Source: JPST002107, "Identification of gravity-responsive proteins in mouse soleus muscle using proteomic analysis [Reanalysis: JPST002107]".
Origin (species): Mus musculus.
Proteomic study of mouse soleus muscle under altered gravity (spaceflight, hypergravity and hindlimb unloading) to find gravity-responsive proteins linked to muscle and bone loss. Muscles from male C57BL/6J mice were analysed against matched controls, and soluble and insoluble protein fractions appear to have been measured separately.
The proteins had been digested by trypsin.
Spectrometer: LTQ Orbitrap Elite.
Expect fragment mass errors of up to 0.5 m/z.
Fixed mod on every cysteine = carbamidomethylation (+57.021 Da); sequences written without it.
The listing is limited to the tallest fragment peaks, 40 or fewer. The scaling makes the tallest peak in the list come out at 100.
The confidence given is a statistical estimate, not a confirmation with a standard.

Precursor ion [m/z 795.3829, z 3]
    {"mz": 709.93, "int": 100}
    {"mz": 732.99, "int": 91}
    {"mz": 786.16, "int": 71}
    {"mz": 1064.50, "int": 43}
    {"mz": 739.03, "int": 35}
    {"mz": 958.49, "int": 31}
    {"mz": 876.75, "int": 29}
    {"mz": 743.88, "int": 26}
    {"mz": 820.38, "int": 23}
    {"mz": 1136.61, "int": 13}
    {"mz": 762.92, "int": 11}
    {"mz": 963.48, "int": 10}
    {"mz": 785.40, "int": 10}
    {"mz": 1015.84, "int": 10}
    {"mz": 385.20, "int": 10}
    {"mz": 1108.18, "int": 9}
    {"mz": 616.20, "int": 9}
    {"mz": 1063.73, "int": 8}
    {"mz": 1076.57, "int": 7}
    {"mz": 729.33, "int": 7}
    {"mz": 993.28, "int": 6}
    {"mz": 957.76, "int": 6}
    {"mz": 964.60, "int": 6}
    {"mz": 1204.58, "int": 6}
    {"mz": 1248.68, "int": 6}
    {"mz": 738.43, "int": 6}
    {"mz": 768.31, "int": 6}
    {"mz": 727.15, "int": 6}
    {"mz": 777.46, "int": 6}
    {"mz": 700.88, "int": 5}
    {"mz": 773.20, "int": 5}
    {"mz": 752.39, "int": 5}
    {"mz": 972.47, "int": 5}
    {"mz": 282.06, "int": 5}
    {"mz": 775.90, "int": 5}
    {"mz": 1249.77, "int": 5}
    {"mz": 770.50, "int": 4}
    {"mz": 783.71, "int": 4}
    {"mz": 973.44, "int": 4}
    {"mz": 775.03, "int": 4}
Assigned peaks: {"709.93": "y17+++", "739.03": "y18+++", "876.75": "y14++", "820.38": "y13++", "1015.84": "y16++", "1248.68": "y10", "1249.77": "y10 13C"}
Peptide matches:
1. LGSPDYIDCDQEKVLEDFLK | 90%
Chemical formula: C105H162N24O37S
Theoretical neutral mass: 2383.1253 Da
Precursor mass error: +0.6 ppm
Share of listed intensity explained: 32%
Backbone bonds with an ion: 6 of 19
Residues the ladder does not order: L1-G2, D5-Y6, D8-D10, Q11-K20